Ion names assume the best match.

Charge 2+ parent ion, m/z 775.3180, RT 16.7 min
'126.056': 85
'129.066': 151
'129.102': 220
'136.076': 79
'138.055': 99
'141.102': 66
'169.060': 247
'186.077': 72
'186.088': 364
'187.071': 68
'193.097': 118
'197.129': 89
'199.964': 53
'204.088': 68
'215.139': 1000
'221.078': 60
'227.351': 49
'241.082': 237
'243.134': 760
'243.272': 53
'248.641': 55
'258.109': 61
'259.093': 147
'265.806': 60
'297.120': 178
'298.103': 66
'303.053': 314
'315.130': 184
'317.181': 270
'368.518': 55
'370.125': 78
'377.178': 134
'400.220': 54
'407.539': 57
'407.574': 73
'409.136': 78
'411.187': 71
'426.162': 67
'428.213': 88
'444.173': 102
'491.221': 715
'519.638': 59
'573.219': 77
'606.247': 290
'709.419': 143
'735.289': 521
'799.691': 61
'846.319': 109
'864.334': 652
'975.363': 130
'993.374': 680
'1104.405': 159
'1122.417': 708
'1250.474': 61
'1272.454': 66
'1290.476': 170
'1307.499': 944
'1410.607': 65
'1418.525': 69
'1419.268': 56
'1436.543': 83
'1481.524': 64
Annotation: 169.06 = int EG-H2O, 186.09 = int GQ, 187.07 = int EG, 215.14 = a2, 221.08 = y2, 241.08 = int EE-H2O, 243.13 = b2, 258.11 = int QE, 259.09 = int EE, 297.12 = int EGQ-H2O, 315.13 = int EGQ, 377.18 = y3, 400.22 = a4, 411.19 = b4-NH3, 428.21 = b4, 444.17 = int EGQE, 491.22 = y4, 606.25 = y5, 735.29 = y6, 846.32 = y7-H2O, 864.33 = y7, 975.36 = y8-H2O, 993.37 = y8, 1104.41 = y9-H2O, 1122.42 = y9, 1250.47 = y10, 1290.48 = y11-NH3, 1307.50 = y11, 1418.53 = y12-H2O, 1436.54 = y12
Peptide matches: {"LEGQEEEEDNRDS": "99%"}
Mods: none; Elemental formula: C59H92N18O31; Intensity explained: 75%; Source protein: Chromogranin-A (CHGA, P10645); Position in protein: 358-370; Taxon: Homo sapiens; Precursor neutral mass: 1548.621 Da; Residues the ladder does not order: D12-S13

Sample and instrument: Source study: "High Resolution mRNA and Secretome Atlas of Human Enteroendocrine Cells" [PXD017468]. The sample was prepared from Homo sapiens. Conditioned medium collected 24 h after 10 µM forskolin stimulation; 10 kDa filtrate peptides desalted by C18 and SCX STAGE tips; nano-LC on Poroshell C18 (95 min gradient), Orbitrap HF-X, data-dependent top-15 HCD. Recorded for this sample: material: organoid conditioned medium; treatment: forskolin; dose: 10 µM; time: 24 h secretion after 5 days differentiation; extract: 10 kDa filtrate, endogenous peptides. Proteins were digested with trypsin. Fragmentation mode: HCD.